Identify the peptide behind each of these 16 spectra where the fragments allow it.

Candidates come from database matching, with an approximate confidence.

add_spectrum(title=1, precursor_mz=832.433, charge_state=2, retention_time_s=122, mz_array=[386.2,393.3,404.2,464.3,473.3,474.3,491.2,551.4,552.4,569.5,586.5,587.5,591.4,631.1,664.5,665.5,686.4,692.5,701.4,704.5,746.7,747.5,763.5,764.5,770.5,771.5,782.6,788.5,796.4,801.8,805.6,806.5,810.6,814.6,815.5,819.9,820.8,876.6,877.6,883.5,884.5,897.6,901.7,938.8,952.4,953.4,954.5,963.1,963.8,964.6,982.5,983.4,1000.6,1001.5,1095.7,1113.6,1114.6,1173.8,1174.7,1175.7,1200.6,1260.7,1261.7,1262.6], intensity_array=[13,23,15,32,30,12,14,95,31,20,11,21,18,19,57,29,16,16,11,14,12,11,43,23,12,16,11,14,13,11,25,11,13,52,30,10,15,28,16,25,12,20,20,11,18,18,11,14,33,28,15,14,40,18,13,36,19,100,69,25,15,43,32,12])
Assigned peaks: 393.3 (y3 +FAR), 464.3 (y4 +A), 551.4 (y5 +S), 664.5 (y6 +I), 763.5 (y7 +V), 876.6 (y8 +L), 963.8 (y9 +S), 1173.8 (y11 +PL), 587.5 (y11++), 1260.7 (y12 +S), 631.1 (y12++), 404.2 (b3 +(+42.01)-EMT), 491.2 (b4 +S), 701.4 (b6 +PL), 788.5 (b7 +S), 1000.6 (b9 +LV), 1113.6 (b10 +I), 1200.6 (b11 +S), 386.2 (b3-H2O), 473.3 (b4-H2O), 770.5 (b7-H2O), 883.5 (b8-H2O), 982.5 (b9-H2O), 1095.7 (b10-H2O), 474.3 (b4-H2O isotope), 552.4 (y5 isotope), 665.5 (y6 isotope), 764.5 (y7 isotope), 877.6 (y8 isotope), 884.5 (b8-H2O isotope), 1001.5 (b9 isotope), 1114.6 (b10 isotope), 1174.7 (y11 isotope), 1261.7 (y12 isotope)
Matches:
#1 (+42.01)-EMTSPLSLVISAFAR	fairly confident
Matched intensity: 66%

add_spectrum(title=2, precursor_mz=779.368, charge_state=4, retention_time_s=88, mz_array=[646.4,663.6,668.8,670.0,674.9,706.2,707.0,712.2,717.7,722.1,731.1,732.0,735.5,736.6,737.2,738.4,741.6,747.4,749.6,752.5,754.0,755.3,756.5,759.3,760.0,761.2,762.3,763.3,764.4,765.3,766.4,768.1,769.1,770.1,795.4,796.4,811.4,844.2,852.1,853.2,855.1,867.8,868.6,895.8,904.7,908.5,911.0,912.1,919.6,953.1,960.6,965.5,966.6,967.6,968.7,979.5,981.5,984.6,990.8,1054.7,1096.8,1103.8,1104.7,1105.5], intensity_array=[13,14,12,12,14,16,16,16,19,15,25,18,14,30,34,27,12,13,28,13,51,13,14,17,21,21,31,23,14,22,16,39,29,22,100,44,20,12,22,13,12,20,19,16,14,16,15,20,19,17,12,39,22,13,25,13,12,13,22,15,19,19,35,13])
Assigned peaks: none
Matches: not identified

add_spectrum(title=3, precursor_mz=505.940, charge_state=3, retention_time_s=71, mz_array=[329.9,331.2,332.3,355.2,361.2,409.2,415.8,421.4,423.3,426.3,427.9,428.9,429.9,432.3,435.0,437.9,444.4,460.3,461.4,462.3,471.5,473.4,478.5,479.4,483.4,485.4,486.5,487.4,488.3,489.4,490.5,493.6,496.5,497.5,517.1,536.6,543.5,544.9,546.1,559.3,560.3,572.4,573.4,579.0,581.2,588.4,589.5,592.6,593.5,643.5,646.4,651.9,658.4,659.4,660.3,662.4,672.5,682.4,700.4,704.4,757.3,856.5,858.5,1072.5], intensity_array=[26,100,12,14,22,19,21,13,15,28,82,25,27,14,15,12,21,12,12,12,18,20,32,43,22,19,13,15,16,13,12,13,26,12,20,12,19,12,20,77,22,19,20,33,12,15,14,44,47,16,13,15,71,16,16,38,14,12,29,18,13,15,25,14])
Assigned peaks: 331.2 (y3 +GVR), 444.4 (y4 +L), 559.3 (y5 +D), 658.4 (y6 +V), 329.9 (y6++), 546.1 (y10++), 355.2 (b4), 426.3 (b5 +A), 483.4 (b6 +G), 646.4 (b7 +Y), 858.5 (b9 +P(+15.99)V), 429.9 (b9++), 479.4 (b10++ +V), 1072.5 (b11 +D), 593.5 (b12++ +L), 662.4 (b14-H2O++), 560.3 (y5 isotope), 659.4 (y6 isotope)
Matches:
#1 SGPLAGYP(+15.99)VVDLGVR	tentative

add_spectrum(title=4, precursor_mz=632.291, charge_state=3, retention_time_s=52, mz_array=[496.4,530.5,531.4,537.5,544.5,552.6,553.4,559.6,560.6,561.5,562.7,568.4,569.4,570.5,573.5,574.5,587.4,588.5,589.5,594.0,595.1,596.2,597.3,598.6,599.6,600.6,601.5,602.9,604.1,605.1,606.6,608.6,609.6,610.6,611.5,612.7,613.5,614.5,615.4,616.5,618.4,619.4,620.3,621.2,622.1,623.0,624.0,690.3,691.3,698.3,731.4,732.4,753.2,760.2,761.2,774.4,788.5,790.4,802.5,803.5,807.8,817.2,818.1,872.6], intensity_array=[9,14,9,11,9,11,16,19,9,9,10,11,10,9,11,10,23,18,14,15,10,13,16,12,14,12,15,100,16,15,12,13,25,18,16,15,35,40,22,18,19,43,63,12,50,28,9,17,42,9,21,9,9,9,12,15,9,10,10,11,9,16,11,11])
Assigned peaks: 620.3 (y6), 691.3 (y7 +A), 790.4 (y8 +V), 731.4 (b6), 496.4 (b8++ +M(+15.99)L), 553.4 (b9++ +N), 602.9 (b10++ +V), 621.2 (y6 isotope), 732.4 (b6 isotope)
Matches:
#1 MIQEQTM(+15.99)LNVADN(+0.98)SGAR	doubtful
#2 M(+15.99)IQEQTMLNVADN(+0.98)SGAR	doubtful
Same sequence; the site is what is uncertain.

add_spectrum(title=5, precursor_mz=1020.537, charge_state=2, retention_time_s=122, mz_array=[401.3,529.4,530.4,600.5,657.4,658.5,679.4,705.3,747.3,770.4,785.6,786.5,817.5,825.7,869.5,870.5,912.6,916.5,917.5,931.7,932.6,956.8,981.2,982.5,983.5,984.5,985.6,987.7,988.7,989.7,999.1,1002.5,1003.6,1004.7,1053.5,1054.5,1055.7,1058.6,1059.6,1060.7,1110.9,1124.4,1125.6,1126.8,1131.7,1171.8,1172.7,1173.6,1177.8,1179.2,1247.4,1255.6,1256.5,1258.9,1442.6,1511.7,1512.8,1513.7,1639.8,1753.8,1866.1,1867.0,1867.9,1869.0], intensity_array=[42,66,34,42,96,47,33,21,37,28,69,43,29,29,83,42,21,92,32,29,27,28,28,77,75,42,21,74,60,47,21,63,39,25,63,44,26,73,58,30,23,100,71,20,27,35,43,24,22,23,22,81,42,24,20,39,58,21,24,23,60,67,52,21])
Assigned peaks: 401.3 (y3 +IIR), 529.4 (y4 +Q), 600.5 (y5 +A), 657.4 (y6 +G), 785.6 (y7 +Q), 916.5 (y8 +M), 987.7 (y9 +A), 1058.6 (y10 +A), 1171.8 (y11 +I), 770.4 (b8), 869.5 (b9 +V), 982.5 (b10 +I), 1053.5 (b11 +A), 1124.4 (b12 +A), 1255.6 (b13 +M), 1511.7 (b16 +QGA), 1639.8 (b17 +Q), 1866.1 (b19 +II), 658.5 (y6 isotope), 786.5 (y7 isotope), 870.5 (b9 isotope), 917.5 (y8 isotope), 1054.5 (b11 isotope), 1059.6 (y10 isotope), 1125.6 (b12 isotope), 1256.5 (b13 isotope), 1867.0 (b19 isotope)
Matches:
#1 LN(-17.03)GSLAC(+57.02)AVIAAMQGAQIIR	leaning

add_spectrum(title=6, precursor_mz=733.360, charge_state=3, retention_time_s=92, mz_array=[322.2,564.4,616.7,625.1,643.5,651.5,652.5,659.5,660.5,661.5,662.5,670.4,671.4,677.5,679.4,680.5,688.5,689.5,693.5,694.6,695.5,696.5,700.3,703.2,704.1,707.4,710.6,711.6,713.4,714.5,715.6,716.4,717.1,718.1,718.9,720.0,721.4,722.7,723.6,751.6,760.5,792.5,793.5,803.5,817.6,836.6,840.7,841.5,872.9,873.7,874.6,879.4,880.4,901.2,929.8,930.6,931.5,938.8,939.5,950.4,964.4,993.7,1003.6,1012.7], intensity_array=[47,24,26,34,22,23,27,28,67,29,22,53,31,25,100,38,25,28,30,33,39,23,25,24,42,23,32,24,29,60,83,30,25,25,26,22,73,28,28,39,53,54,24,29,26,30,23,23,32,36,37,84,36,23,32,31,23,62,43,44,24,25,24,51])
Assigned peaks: 322.2 (y2 +FR), 564.4 (y4 +EL), 679.4 (y5 +D), 792.5 (y6 +L), 879.4 (y7 +S), 950.4 (y8 +A), 874.6 (y15++), 660.5 (b12++), 704.1 (b13++ +S), 760.5 (b14++ +L), 938.8 (b17++ +DEL), 1012.7 (b18++ +F), 651.5 (b12-H2O++), 1003.6 (b18-H2O++), 625.1 (b11++ or b6), 680.5 (y5 isotope), 793.5 (y6 isotope), 880.4 (y7 isotope)
Matches:
#1 IHTVSSP(+15.99)FAEYASLDELFR	tentative
#2 IH(+15.99)TVSSPFAEYASLDELFR	doubtful
Same sequence; the site is what is uncertain.

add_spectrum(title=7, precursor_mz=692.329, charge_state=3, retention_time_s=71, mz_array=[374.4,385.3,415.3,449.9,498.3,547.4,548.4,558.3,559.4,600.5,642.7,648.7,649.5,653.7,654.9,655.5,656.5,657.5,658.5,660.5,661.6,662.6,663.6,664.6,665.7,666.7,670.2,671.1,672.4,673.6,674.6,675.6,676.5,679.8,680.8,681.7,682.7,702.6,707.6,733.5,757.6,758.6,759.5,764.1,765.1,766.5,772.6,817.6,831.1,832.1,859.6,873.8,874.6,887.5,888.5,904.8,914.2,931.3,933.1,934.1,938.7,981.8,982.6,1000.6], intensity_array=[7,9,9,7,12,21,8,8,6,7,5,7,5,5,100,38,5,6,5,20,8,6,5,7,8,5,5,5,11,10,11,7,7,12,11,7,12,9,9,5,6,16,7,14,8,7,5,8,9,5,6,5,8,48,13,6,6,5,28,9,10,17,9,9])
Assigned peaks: 600.5 (y5), 702.6 (y11++), 766.5 (y12++ +Q), 933.1 (y15++ +GFE), 981.8 (y16++ +P), 654.9 (y16+++), 672.4 (b6), 415.3 (y3 or b4), 831.1 (y13++ or b14++)
Matches:
#1 IPGFEQPWEEDFGKPE(+14.02)R	tentative
#2 IPGFEQPWE(+14.02)EDFGKPER	doubtful
#3 IPGFEQPWEE(+14.02)DFGKPER	doubtful
Same sequence; the site is what is uncertain.

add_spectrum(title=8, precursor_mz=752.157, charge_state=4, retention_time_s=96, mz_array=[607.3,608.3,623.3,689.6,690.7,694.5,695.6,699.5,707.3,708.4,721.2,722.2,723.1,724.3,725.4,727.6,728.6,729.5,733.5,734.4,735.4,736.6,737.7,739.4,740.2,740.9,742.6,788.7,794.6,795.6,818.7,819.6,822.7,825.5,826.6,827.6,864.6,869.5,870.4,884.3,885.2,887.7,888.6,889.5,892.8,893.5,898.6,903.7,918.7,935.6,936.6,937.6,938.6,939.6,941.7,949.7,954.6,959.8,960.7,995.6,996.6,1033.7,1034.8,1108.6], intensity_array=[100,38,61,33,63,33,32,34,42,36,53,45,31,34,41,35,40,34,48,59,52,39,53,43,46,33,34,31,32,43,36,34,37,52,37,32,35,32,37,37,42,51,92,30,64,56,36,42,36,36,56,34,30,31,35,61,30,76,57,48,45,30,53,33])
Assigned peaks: none
Matches: no reliable match

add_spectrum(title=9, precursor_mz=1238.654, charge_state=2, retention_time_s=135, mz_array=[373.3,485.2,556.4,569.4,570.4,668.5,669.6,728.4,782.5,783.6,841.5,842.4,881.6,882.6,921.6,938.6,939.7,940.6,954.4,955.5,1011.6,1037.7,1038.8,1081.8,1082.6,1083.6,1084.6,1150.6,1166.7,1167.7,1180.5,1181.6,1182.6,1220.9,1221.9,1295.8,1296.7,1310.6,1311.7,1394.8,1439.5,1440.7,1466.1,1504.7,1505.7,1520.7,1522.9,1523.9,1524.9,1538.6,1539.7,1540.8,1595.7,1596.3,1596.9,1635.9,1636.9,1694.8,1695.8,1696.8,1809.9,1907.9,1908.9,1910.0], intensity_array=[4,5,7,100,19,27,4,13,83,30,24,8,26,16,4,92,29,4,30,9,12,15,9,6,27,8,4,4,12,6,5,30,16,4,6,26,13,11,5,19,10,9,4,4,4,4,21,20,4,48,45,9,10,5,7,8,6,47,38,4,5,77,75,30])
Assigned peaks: 373.3 (y3 +VVR), 569.4 (y5 +PV), 668.5 (y6 +V), 782.5 (y7 +N), 881.6 (y8 +V), 938.6 (y9 +G), 1037.7 (y10 +V), 1166.7 (y11 +E), 1295.8 (y12 +E), 1394.8 (y13 +V), 1466.1 (y14 +A), 1522.9 (y15 +G), 1635.9 (y16 +I), 485.2 (b4), 556.4 (b5 +A), 728.4 (b7 +DG), 841.5 (b8 +I), 954.4 (b9 +I), 1011.6 (b10 +G), 1082.6 (b11 +A), 1181.6 (b12 +V), 1310.6 (b13 +E), 1538.6 (b15 +EV), 1595.7 (b16 +G), 1694.8 (b17 +V), 1907.9 (b19 +NV), 921.6 (y9-NH3), 1520.7 (b15-H2O), 570.4 (y5 isotope), 669.6 (y6 isotope), 783.6 (y7 isotope), 842.4 (b8 isotope), 882.6 (y8 isotope), 939.7 (y9 isotope), 955.5 (b9 isotope), 1038.8 (y10 isotope), 1083.6 (b11 isotope), 1167.7 (y11 isotope), 1182.6 (b12 isotope), 1296.7 (y12 isotope), 1311.7 (b13 isotope), 1523.9 (y15 isotope), 1539.7 (b15 isotope), 1636.9 (y16 isotope), 1695.8 (b17 isotope), 1908.9 (b19 isotope)
Matches:
#1 C(+39.99)DLIADGIIGAVEEVGVNVPVVVR	leaning

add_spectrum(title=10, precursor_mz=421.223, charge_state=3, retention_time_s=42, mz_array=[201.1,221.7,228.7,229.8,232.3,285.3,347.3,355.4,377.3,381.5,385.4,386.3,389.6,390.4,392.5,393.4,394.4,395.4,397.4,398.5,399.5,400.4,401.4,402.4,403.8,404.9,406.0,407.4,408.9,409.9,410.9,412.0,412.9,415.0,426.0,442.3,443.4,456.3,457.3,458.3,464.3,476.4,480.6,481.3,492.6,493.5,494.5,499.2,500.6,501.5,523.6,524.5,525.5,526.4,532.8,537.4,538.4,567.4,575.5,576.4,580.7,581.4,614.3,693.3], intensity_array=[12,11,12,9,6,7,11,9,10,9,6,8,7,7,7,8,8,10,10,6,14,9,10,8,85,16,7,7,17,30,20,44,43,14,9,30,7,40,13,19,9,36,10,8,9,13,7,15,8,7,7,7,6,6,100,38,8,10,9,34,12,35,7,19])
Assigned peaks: 232.3 (y2 +GR), 693.3 (y6), 347.3 (y6++), 403.8 (y7++ +L), 456.3 (b5), 228.7 (b5++), 285.3 (b6++ +L), 457.3 (b5 isotope)
Matches:
#1 ANAK(+14.02)GLTM(+15.99)VNGR	doubtful

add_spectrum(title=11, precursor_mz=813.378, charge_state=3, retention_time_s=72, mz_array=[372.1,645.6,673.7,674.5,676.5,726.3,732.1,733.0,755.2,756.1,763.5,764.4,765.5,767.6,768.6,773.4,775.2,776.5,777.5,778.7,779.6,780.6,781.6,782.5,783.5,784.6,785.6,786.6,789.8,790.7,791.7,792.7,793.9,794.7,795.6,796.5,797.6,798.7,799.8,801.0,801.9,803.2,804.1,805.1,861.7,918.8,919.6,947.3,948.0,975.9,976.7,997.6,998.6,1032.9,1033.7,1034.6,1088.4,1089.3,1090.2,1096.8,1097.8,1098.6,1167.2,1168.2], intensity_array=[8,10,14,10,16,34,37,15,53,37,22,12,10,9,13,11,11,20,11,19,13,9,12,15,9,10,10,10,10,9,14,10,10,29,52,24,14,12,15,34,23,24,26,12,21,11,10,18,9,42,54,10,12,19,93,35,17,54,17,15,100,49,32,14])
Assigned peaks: 948.0 (y17++), 976.7 (y18++ +G), 1033.7 (y19++ +D), 372.1 (b3 +NEQ), 997.6 (y9-H2O)
Matches:
#1 NEQDGGDLVYFQGHISP(+15.99)GVYAR	tentative

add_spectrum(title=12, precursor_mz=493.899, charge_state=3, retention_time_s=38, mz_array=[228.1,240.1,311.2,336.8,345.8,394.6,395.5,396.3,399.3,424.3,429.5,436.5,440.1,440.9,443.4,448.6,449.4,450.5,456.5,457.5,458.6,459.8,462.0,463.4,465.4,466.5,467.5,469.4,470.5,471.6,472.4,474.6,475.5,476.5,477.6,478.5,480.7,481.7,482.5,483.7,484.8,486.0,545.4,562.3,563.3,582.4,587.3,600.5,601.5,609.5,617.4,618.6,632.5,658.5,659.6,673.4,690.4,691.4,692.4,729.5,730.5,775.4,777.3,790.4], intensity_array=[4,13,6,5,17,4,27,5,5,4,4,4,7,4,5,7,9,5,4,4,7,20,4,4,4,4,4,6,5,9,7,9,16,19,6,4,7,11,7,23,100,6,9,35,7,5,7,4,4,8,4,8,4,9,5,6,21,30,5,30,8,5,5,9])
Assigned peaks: 690.4 (y6), 345.8 (y6++), 395.5 (y7++ +V), 449.4 (b4), 691.4 (b6 +LE), 790.4 (b7 +V), 658.5 (b12-H2O++), 459.8 (y8++ or b8++), 562.3 (y5 or b5), 692.4 (b6 isotope)
Matches:
#1 VYDALEVQN(+0.98)GNEK	tentative
#2 VYDALEVQNGN(+0.98)EK	doubtful
Same sequence; the site is what is uncertain.

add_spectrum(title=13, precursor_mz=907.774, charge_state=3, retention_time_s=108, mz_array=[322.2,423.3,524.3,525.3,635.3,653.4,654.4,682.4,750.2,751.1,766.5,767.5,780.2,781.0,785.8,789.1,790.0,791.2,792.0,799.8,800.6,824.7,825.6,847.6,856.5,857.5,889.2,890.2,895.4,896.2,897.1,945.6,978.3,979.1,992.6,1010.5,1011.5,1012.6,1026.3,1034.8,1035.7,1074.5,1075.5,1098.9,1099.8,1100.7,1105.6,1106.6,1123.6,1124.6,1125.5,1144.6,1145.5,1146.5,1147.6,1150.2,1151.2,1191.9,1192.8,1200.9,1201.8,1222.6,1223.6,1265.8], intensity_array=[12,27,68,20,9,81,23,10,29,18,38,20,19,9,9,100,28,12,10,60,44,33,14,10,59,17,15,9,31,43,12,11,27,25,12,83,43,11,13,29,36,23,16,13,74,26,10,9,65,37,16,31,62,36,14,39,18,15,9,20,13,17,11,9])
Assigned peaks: 322.2 (y2 +FR), 423.3 (y3 +T), 524.3 (y4 +T), 653.4 (y5 +E), 766.5 (y6 +L), 895.4 (y7 +E), 1010.5 (y8 +D), 1123.6 (y9 +I), 1222.6 (y10 +V), 789.1 (y13++ +PQE), 824.7 (y14++ +A), 889.2 (y15++ +E), 945.6 (b8), 1074.5 (b9 +E), 1145.5 (b10 +A), 750.2 (b13++ +PQE), 799.8 (b14++ +V), 856.5 (b15++ +I), 978.3 (b17++ +DE), 1099.8 (b19++ +LE), 1150.2 (b20++ +T), 1200.9 (b21++ +T), 635.3 (y5-H2O), 1105.6 (y9-H2O), 847.6 (b15-H2O++), 1026.3 (b18-H2O++), 525.3 (y4 isotope), 654.4 (y5 isotope), 767.5 (y6 isotope), 1011.5 (y8 isotope), 1075.5 (b9 isotope), 1124.6 (y9 isotope), 1146.5 (b10 isotope), 1223.6 (y10 isotope)
Matches:
#1 AHYVLM(+15.99)N(+0.98)VEAPQEVIDELETTFR	leaning
#2 AH(+15.99)YVLMN(+0.98)VEAPQEVIDELETTFR	doubtful
#3 AHYVLM(+15.99)NVEAPQ(+0.98)EVIDELETTFR	doubtful
Same sequence; the site is what is uncertain.

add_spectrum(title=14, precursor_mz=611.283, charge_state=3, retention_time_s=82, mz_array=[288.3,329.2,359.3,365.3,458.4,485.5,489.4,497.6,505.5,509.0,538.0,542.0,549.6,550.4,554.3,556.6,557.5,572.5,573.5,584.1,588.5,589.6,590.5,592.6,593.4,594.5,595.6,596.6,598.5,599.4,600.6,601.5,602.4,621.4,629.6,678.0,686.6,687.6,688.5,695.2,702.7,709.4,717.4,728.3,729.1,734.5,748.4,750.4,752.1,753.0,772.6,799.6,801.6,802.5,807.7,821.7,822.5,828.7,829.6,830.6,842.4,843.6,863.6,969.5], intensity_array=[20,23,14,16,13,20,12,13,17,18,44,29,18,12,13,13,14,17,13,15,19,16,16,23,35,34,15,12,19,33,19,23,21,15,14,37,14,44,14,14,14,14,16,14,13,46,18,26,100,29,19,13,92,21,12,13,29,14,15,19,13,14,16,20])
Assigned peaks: 288.3 (y2 +IR), 538.0 (y9++), 687.6 (y11++ +WL), 752.1 (y12++ +E), 801.6 (y13++ +V), 329.2 (b3 +NDV), 686.6 (b11++), 772.6 (b13++ +GD)
Matches:
#1 NDVEWLGFHWSGDIR isolated at M+1	leaning
#2 N(+0.98)DVEWLGFHWSGDIR	doubtful
A deamidated peptide is hard to tell from a heavier isotope of the unmodified one.

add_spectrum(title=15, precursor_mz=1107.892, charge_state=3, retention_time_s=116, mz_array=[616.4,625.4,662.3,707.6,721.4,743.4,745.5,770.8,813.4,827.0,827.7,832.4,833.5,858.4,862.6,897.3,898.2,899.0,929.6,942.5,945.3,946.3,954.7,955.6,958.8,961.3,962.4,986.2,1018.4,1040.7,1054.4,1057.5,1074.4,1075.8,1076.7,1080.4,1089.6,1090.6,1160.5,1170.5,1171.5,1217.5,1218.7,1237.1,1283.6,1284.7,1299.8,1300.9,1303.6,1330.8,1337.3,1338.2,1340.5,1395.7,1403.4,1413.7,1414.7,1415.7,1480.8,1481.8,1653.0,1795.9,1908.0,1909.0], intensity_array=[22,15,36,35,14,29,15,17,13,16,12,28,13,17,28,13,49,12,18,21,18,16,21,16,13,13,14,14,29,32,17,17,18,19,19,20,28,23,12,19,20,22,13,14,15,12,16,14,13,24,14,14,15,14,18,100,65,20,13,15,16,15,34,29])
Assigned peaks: 662.3 (y6), 832.4 (y8 +GI), 961.3 (y9 +E), 1018.4 (y10 +G), 1089.6 (y11 +A), 1160.5 (y12 +A), 1217.5 (y13 +G), 1413.7 (y15 +PV), 707.6 (y15++), 942.5 (b8), 1057.5 (b9 +D), 1170.5 (b10 +I), 1340.5 (b12 +GI), 1653.0 (b15 +QAL), 862.6 (b16++ +A), 898.2 (b17++ +A), 1908.0 (b18 +I), 954.7 (b18++), 1480.8 (y30-H2O++), 833.5 (y8 isotope), 1090.6 (y11 isotope), 1218.7 (y13 isotope), 1414.7 (y15 isotope), 1909.0 (b18 isotope)
Matches:
#1 QVDDLEELDIGIQALAAIPVGAAGEGIGESDVR isolated at M+1	tentative
#2 QVDDLEELDIGIQ(+0.98)ALAAIPVGAAGEGIGESDVR	doubtful
#3 QVDDLEELDIGIQ(+0.98)AIAAIPVGAAGEGIGESDVR	doubtful

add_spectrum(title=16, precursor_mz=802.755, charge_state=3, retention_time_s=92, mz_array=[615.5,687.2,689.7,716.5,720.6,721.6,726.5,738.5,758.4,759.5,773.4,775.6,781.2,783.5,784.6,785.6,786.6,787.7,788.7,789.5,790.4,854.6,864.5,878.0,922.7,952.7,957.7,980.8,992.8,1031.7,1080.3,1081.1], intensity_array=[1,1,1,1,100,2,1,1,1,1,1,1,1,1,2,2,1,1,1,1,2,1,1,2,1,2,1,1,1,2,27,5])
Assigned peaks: 1080.3 (y19++), 720.6 (b13++ or y19+++)
Matches:
#1 FVPPTLIETILQSPQVDNEHK isolated at M+1	doubtful

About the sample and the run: The study profiles the proteome of Salmonella enterica serovar Typhimurium cells infected with the giant phage SPN3US. It compares them with an uninfected culture at 20 minutes post infection. Each sample's gel lane was cut into six slices that were analysed separately. Cleavage enzyme: trypsin. Source instrument: LTQ Orbitrap Velos. Fragment tolerance: 0.5 m/z.